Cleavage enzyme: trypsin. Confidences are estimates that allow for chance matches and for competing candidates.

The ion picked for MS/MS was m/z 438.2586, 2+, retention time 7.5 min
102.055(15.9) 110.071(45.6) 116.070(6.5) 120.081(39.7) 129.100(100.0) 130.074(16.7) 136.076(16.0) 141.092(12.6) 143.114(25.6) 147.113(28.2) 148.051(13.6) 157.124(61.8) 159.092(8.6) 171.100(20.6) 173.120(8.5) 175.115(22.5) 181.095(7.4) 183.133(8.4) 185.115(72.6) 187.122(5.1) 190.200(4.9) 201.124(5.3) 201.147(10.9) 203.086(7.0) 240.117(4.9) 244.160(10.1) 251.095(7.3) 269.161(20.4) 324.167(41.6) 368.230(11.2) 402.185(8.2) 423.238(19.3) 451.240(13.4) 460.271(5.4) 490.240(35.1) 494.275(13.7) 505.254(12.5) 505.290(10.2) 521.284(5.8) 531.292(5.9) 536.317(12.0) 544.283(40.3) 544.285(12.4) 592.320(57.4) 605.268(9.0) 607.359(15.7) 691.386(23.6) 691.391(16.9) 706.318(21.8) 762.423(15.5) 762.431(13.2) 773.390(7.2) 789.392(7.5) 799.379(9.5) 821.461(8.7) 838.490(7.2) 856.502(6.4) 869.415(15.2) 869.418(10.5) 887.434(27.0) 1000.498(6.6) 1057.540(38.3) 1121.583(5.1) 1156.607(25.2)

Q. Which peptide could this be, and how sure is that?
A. LAVSHVIH
Estimated confidence: confident, 99%

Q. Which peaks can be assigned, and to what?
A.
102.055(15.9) [none] 110.071(45.6) [immonium H] 116.070(6.5) [none] 120.081(39.7) [none] 129.100(100.0) [none] 130.074(16.7) [none] 136.076(16.0) [none] 141.092(12.6) [none] 143.114(25.6) [none] 147.113(28.2) [none] 148.051(13.6) [none] 157.124(61.8) [none] 159.092(8.6) [none] 171.100(20.6) [none] 173.120(8.5) [none] 175.115(22.5) [none] 181.095(7.4) [none] 183.133(8.4) [none] 185.115(72.6) [none] 187.122(5.1) [none] 190.200(4.9) [none] 201.124(5.3) [none] 201.147(10.9) [none] 203.086(7.0) [none] 240.117(4.9) [none] 244.160(10.1) [none] 251.095(7.3) [none] 269.161(20.4) [y2] 324.167(41.6) [none] 368.230(11.2) [y3] 402.185(8.2) [none] 423.238(19.3) [none] 451.240(13.4) [none] 460.271(5.4) [none] 490.240(35.1) [none] 494.275(13.7) [none] 505.254(12.5) [none] 505.290(10.2) [y4] 521.284(5.8) [none] 531.292(5.9) [none] 536.317(12.0) [none] 544.283(40.3) [none] 544.285(12.4) [none] 592.320(57.4) [y5] 605.268(9.0) [none] 607.359(15.7) [b6] 691.386(23.6) [none] 691.391(16.9) [y6] 706.318(21.8) [none] 762.423(15.5) [y7] 762.431(13.2) [none] 773.390(7.2) [none] 789.392(7.5) [none] 799.379(9.5) [none] 821.461(8.7) [none] 838.490(7.2) [none] 856.502(6.4) [none] 869.415(15.2) [none] 869.418(10.5) [none] 887.434(27.0) [none] 1000.498(6.6) [none] 1057.540(38.3) [none] 1121.583(5.1) [none] 1156.607(25.2) [none]